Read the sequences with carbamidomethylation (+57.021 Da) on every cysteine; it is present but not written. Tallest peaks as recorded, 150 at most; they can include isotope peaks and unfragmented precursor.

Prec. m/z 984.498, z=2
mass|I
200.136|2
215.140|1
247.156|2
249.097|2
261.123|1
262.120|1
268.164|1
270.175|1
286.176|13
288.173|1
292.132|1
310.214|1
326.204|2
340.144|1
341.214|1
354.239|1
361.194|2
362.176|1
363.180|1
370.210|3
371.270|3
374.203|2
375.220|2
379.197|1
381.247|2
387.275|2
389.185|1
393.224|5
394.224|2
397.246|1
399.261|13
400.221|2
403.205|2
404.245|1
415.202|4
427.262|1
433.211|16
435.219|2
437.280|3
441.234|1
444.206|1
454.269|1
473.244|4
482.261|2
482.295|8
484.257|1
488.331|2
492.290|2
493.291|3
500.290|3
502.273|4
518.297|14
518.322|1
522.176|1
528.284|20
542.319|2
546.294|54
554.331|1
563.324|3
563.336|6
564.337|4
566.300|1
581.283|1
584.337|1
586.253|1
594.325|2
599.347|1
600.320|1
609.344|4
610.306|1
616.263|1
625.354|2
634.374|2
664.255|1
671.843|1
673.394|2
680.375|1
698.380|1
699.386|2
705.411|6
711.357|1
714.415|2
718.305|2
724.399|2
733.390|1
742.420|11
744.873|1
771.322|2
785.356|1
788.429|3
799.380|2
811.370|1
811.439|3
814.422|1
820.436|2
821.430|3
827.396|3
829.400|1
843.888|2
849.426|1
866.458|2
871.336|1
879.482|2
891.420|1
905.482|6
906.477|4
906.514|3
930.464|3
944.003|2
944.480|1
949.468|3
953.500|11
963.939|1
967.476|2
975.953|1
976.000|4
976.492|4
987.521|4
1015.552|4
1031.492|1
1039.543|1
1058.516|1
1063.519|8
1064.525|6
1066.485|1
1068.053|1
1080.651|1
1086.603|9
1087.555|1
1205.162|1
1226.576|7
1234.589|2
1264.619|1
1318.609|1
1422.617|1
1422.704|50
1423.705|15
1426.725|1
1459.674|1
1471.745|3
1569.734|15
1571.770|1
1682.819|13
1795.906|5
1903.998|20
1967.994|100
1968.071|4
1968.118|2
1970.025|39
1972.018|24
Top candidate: TAILM(+15.99)PVYNEDAAAVFAR, probability 0.99
Modifications: oxidation on M5; Calculated monoisotopic mass: 1966.9822 Da; Bond coverage: 13 of 17; Protein: Glucans biosynthesis glucosyltransferase H (opgH, B8GX72); Location: 145-162; Order taken from the database: T1-A2, P6-V7, F16-R18
Ions assigned:
| m/z | ion |
|---|---|
| 268.164 | b3-H2O |
| 286.176 | b3 |
| 381.247 | b4-H2O |
| 393.224 | y3 |
| 394.224 | y3 iso1 |
| 399.261 | b4 |
| 482.295 | b5-CH4SO |
| 492.290 | y4 |
| 528.284 | b5-H2O |
| 546.294 | b5 |
| 563.336 | y5 |
| 564.337 | y5 iso1 |
| 634.374 | y6 |
| 705.411 | y7 |
| 718.305 | int PVYNED |
| 724.399 | b7-H2O |
| 742.420 | b7 |
| 820.436 | y8 |
| 905.482 | b8 |
| 949.468 | y9 |
| 976.000 | p-NH3++ |
| 1063.519 | y10 |
| 1064.525 | y10 iso1 |
| 1226.576 | y11 |
| 1422.704 | y13 |
| 1423.705 | y13 iso1 |
| 1459.674 | b14-NH3 |
| 1569.734 | y14 |
| 1682.819 | y15 |
| 1795.906 | y16 |
| 1967.994 | p |

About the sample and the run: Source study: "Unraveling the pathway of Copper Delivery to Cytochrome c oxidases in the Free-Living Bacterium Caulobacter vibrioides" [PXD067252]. Derived from Caulobacter vibrioides NA1000. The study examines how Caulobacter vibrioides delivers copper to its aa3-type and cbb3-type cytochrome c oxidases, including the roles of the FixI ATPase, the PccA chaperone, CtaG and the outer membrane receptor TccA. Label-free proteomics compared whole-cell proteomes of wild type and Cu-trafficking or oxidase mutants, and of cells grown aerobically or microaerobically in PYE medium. Sample details: strain: NA1000; material: whole cells. enzyme=trypsin. The experiment used timsTOF Pro as its mass spectrometer.